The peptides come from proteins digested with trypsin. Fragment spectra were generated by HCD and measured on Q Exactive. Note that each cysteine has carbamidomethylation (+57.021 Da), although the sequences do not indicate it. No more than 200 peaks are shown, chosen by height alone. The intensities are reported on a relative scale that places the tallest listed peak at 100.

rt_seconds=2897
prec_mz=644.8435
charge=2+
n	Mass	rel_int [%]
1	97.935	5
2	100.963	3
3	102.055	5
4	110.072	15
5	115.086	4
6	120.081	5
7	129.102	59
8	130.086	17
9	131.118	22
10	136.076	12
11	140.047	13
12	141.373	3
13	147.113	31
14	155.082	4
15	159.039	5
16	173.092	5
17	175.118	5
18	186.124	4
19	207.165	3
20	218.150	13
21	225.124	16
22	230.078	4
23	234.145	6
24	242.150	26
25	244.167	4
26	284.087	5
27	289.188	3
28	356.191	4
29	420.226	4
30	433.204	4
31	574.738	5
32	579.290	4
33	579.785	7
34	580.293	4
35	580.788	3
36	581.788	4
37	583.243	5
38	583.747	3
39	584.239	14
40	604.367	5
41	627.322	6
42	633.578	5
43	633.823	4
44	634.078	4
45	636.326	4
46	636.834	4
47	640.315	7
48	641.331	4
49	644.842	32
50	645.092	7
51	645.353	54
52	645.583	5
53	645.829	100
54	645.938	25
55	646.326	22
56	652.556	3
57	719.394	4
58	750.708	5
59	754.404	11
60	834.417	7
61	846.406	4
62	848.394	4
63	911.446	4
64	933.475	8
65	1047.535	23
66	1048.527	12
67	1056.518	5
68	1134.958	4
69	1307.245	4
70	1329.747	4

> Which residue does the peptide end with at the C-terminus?
It is lysine (K).

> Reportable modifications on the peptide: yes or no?
Modifications to report: none.

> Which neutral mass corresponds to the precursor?
1287.672 Da [(m/z − 1.00728) × 2].

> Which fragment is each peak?
y1 147.113, y2 234.145, y5 604.367, y6 719.394, y7 834.417, y8 933.475, y9 1047.535, b2 242.150, b3 356.191, y1-H2O 129.102, y1-NH3 130.086, y10-H2O++ 579.290, y10-NH3++ 579.785, b2-NH3 225.124, precursor-NH3++ 636.326, precursor++ 644.842, immonium E 102.055

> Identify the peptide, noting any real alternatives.
LQNVDDKELSK, probability 99%

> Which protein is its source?
dolichyl-diphosphooligosaccharide--protein glycotransferase (NEMVEDRAFT_v1g238356, A7RHR8), residues 6 to 16.

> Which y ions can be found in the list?
y1, y2, y5, y6, y7, y8 and y9.

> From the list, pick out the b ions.
b2 and b3.

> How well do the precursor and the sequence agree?
Compared with the calculated m/z (644.8408), the error amounts to +4.2 ppm.